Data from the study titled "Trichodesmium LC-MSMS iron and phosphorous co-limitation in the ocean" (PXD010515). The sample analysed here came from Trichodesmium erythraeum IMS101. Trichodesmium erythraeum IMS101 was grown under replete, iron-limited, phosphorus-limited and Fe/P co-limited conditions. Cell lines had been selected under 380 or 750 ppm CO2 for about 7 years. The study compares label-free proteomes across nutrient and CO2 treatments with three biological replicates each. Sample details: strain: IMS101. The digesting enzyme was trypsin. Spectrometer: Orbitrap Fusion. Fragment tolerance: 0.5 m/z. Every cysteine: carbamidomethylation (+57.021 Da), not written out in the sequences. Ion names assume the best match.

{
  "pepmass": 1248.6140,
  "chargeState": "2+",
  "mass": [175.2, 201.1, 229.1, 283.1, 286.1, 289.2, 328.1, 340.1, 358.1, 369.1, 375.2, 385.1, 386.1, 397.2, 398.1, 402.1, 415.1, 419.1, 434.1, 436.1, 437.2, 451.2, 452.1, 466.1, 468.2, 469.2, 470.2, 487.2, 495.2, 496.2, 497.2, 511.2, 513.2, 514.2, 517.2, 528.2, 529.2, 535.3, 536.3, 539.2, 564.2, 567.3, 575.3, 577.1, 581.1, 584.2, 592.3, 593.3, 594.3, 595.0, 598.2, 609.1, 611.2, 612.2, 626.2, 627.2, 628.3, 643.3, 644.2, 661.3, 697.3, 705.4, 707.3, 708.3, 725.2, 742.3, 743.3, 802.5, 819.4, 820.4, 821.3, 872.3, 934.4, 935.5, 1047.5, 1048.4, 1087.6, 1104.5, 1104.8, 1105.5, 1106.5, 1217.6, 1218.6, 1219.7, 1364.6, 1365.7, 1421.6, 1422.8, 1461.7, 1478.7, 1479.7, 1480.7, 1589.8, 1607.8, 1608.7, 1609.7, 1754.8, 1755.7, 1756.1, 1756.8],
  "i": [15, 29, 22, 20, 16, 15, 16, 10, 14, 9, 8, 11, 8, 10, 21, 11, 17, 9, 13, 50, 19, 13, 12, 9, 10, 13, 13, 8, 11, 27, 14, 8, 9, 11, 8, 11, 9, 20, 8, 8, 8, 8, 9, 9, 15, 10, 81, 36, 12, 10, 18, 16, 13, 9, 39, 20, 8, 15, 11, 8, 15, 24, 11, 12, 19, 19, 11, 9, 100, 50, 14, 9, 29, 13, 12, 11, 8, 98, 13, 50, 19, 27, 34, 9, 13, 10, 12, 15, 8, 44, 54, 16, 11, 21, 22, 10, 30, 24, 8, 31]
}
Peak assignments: 175.2 [y1]; 289.2 [y2]; 436.1 [y3]; 535.3 [y4]; 592.3 [y5]; 705.4 [y6]; 819.4 [y7]; 934.4 [y8]; 1047.5 [y9]; 1104.5 [y10]; 1217.6 [y11]; 1364.6 [y12]; 1421.6 [y13]; 1478.7 [y14]; 1607.8 [y15]; 1754.8 [y16]; 229.1 [b2]; 358.1 [b3]; 415.1 [b4]; 529.2 [b5]; 643.3 [b6]; 742.3 [b7]; 419.1 [y3-NH3]; 517.2 [y4-H2O]; 1087.6 [y10-NH3]; 1461.7 [y14-NH3]; 1589.8 [y15-H2O]; 340.1 [b3-H2O]; 397.2 [b4-H2O]; 511.2 [b5-H2O]; 626.2 [b6-NH3]; 725.2 [b7-NH3]; 872.3 [b8-NH3]; 201.1 [a2]; 437.2 [y3 13C]; 536.3 [y4 13C]; 593.3 [y5 13C]; 627.2 [b6-NH3 13C]; 743.3 [b7 13C]; 820.4 [y7 13C]; 935.5 [y8 13C]; 1365.7 [y12 13C]; 1608.7 [y15 13C]; 1755.7 [y16 13C]
ID: DIEGNNVFEGGFLGLDNIGVFNR
Match probability: 99%
Also possible: nothing close
PTMs: none | Calculated mass: 2495.2081 Da | Error: +2.1 ppm | Matched intensity: 57% | Bonds covered: 21 of 22 | Organism: Trichodesmium erythraeum